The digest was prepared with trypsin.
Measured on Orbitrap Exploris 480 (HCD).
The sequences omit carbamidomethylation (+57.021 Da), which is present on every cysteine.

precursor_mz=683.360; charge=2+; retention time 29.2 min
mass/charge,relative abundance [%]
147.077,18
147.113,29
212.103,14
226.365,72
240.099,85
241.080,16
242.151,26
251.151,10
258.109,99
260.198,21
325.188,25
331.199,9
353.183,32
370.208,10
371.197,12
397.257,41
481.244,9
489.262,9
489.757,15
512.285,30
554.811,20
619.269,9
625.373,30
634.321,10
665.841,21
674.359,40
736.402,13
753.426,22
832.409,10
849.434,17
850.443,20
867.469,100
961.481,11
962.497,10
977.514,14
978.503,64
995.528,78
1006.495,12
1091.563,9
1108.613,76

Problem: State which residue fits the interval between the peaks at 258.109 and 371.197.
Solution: The gap equals 113.088 and corresponds to leucine or isoleucine (L/I), which has a residue mass of 113.084.

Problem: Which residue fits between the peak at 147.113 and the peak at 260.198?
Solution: The two peaks differ by 113.085; this matches leucine or isoleucine (L/I), residue mass 113.084.

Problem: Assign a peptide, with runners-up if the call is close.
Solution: EQIQNQLDHLK
ID confidence: confident
Next best: none in contention

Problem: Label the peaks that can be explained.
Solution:
m/z 147.11: y1
m/z 240.10: b2-H2O
m/z 241.08: b2-NH3
m/z 242.15: int(QI)
m/z 251.15: int(HL)
m/z 258.11: b2
m/z 260.20: y2
m/z 353.18: b3-H2O
m/z 370.21: int(QIQ)
m/z 371.20: b3
m/z 397.26: y3
m/z 481.24: b4-H2O
m/z 489.26: y8-H2O²⁺
m/z 489.76: y8-NH3²⁺
m/z 512.29: y4
m/z 554.81: y9²⁺
m/z 625.37: y5
m/z 674.36: parent-H2O²⁺
m/z 736.40: y6-NH3
m/z 753.43: y6
m/z 850.44: y7-NH3
m/z 867.47: y7
m/z 977.51: y8-H2O
m/z 978.50: y8-NH3
m/z 995.53: y8
m/z 1108.61: y9

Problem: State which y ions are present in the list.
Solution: y1, y2, y3, y4, y5, y6, y7, y8 and y9.